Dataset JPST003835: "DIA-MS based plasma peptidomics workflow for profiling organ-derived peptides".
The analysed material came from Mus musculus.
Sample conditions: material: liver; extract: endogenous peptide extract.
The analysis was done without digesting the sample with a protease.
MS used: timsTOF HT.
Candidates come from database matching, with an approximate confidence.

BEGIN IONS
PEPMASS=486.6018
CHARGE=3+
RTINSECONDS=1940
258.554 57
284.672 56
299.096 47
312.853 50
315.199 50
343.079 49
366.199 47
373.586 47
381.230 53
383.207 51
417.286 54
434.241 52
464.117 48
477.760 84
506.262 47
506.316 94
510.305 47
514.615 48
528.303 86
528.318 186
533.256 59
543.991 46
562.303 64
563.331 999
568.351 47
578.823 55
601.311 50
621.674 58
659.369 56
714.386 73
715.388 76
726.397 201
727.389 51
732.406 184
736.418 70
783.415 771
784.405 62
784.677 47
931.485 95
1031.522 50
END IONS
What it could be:
1) GIKQTFGYGARLF (prob. 99%)
Modified residues: none
Theoretical neutral mass: 1456.7827 Da
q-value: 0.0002
Protein: Activator of 90 kDa heat shock protein ATPase homolog 1 (Ahsa1, Q8BK64)
Location: 326-338
Precursor neutral mass: 1456.784 Da
Labelled peaks: 506.316 is y4 | 510.305 is b5-H2O | 528.318 is b5 | 563.331 is y5 | 714.386 is b7-H2O | 715.388 is b7-NH3 | 726.397 is y6 | 732.406 is b7 | 783.415 is y7 | 1031.522 is y9